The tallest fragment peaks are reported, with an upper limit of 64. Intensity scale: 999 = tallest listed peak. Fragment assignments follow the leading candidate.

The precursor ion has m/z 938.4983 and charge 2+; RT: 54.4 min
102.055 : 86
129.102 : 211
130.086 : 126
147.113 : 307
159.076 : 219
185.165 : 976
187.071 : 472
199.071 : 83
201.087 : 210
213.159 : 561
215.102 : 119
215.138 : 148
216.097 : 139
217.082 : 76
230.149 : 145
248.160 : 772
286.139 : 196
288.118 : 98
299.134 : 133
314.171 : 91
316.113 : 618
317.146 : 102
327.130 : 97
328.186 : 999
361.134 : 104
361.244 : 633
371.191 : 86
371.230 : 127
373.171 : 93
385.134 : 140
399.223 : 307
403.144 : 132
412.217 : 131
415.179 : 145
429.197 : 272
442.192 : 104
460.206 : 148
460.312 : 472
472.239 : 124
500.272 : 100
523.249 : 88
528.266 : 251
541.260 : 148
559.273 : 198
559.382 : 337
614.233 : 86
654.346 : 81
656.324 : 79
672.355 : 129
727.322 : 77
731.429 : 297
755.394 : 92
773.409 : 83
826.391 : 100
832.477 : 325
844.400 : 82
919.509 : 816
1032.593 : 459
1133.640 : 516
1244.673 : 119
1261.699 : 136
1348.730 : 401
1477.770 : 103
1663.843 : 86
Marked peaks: 102.055 (immonium E), 129.102 (y1-H2O), 130.086 (y1-NH3), 147.113 (y1), 159.076 (internal TG), 185.165 (a2), 187.071 (internal DA), 199.071 (internal ES-H2O), 201.087 (internal AE), 213.159 (b2), 215.102 (internal VD), 215.138 (internal TL), 216.097 (internal SQ), 217.082 (internal ES), 230.149 (y2-H2O), 248.160 (y2), 286.139 (internal VDA), 288.118 (internal AES), 299.134 (internal SQT-H2O), 314.171 (internal DVV), 316.113 (internal DAE), 317.146 (internal SQT), 328.186 (b3), 361.134 (internal STGD), 361.244 (y3), 371.191 (internal GDVV), 371.230 (a4), 373.171 (internal TGDV), 399.223 (b4), 403.144 (internal DAES), 415.179 (internal VDAE), 460.312 (y4), 500.272 (a5), 528.266 (b5), 559.382 (y5), 731.429 (y7), 826.391 (b8-H2O), 832.477 (y8), 844.400 (b8), 919.509 (y9), 1032.593 (y10), 1133.640 (y11), 1244.673 (y12-NH3), 1261.699 (y12), 1348.730 (y13), 1477.770 (y14), 1663.843 (y16)
What it could be:
1) LVDAESQTLSTGDVVITK - 99%
Cleavages seen: 15 of 17; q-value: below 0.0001; Protein match: RE33408p (egl, Q7YU43); Protein's organism: Drosophila melanogaster

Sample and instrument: The biological material was derived from Drosophila melanogaster. Digestion enzyme: trypsin. Recorded with HCD fragmentation (instrument: Q Exactive).